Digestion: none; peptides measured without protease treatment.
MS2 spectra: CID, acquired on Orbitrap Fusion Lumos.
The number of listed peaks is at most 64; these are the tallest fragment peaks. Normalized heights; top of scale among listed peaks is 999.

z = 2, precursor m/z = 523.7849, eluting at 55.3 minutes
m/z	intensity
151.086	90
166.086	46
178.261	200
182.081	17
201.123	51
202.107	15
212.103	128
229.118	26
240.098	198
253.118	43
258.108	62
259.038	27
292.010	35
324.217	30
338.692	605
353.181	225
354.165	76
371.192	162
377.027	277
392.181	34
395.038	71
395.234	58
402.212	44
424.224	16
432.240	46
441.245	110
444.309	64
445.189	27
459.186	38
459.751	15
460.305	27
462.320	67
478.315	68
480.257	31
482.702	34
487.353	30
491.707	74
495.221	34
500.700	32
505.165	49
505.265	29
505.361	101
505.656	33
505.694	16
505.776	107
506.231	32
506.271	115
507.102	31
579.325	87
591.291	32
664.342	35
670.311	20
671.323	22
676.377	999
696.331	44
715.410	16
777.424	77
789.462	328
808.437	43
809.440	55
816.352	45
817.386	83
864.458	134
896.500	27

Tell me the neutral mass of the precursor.
1045.555 Da = 2 × (m/z − 1.00728).

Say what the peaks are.
166.09  y1
253.12  y2
579.33  y5
676.38  y6
338.69  y6^2
789.46  y7
395.23  y7^2
459.75  y8^2
258.11  b2
371.19  b3
441.25  b8^2
240.10  b2-H2O
353.18  b3-H2O
354.17  b3-NH3
664.34  b6-NH3
777.42  b7-NH3
864.46  b8-NH3
432.24  b8-H2O^2
201.12  LS internal

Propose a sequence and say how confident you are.
QELPGRLSF
Conf.: 99%

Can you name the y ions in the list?
y1, y2, y5, y6, y7 and y8.

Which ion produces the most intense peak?
The peak at m/z 676.377 comes from y6, that is, the last 6 residues (PGRLSF), charge 1+.